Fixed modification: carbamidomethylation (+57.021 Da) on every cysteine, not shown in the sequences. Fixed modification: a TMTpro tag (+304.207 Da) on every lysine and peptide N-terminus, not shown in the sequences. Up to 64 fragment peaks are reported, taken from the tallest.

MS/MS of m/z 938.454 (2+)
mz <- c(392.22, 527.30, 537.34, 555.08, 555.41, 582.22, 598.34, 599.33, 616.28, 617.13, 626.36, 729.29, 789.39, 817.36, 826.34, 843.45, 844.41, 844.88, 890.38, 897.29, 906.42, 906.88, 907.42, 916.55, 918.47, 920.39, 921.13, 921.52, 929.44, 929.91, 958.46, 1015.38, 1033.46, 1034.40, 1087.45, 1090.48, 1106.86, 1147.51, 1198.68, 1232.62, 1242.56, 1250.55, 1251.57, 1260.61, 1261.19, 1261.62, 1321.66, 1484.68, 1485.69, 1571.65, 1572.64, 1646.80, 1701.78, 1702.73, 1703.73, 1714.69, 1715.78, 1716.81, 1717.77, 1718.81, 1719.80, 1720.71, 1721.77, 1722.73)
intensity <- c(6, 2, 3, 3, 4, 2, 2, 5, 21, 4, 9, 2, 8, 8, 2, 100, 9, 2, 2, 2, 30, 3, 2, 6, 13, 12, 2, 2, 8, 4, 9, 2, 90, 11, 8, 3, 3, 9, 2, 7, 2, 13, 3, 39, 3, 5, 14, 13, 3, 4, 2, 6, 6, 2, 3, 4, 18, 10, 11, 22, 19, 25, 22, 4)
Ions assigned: {"616.28": "y5", "729.29": "y6 +L", "843.45": "y8 +GG", "958.46": "y9 +N(deam)", "1087.45": "y10 +E", "1250.55": "y11 +Y", "1321.66": "y12 +A", "1484.68": "y13 +Y", "392.22": "b1 +S", "555.41": "b2 +Y", "626.36": "b3 +A", "789.39": "b4 +Y", "918.47": "b5 +E", "1033.46": "b6 +N(deam)", "1090.48": "b7 +G", "1147.51": "b8 +G", "1260.61": "b9 +L", "1701.78": "b13", "599.33": "y5-NH3", "826.34": "y8-NH3", "537.34": "b2-H2O", "1015.38": "b6-H2O", "1242.56": "b9-H2O", "527.30": "a2", "929.44": "prec-H2O++", "617.13": "y5 isotope", "844.41": "y8 isotope", "1034.40": "b6 isotope", "1251.57": "y11 isotope", "1485.69": "y13 isotope", "1702.73": "b13 isotope"}
Candidate: SYAYEN(deam)GGLPTNER
Confidence in the match: 99%
Lower-ranked matches: -
Modified residues: deamidation on N6
Monoisotopic mass: 1874.8971 Da
Explained intensity: 63%
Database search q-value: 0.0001
Protein: Ribonuclease 3 (rnc, A0A291QGE3)
Protein positions: 49-62
Organism: Streptomyces formicae
Neutral mass: 1874.893 Da
Order taken from the database: P10-E13

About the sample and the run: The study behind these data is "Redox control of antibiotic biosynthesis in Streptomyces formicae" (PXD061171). The analysed material came from Streptomyces formicae. Recorded for this sample: material: whole-cell biomass; medium: SFM agar; time: 5 days growth. Cleaved with trypsin. The mass spectrometer used was Orbitrap Eclipse, with CID as the fragmentation method. MS2 resolution: low (0.5 m/z tolerance).